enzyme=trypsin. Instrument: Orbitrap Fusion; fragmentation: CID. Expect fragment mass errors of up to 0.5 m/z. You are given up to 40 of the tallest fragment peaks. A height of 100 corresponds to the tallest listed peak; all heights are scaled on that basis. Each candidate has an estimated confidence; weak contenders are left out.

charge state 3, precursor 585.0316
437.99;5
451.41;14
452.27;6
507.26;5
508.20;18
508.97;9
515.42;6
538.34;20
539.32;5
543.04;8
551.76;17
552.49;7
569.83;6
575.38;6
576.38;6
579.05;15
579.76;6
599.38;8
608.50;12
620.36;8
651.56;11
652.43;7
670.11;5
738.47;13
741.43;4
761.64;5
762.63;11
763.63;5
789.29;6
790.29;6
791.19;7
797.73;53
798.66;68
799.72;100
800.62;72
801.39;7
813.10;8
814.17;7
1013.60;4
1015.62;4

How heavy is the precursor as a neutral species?
The neutral mass is 1752.073 Da, from (m/z − 1.00728) × 3.

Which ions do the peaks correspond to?
451.41 y(1); 538.34 y(2); 651.56 y(3); 738.47 y(4); 1015.62 b(6); 508.20 b(6)^2+; 551.76 b(7)^2+; 608.50 b(8)^2+; 543.04 b(7)-18^2+; 599.38 b(8)-18^2+; 579.05 parent-18^3+; 452.27 y(1) isotope; 539.32 y(2) isotope

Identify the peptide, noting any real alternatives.
(+304.21)-REAQLLSLSK(+304.21) [0.99]

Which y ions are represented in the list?
y1, y2, y3 and y4.

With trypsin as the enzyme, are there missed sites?
1 missed: after R1.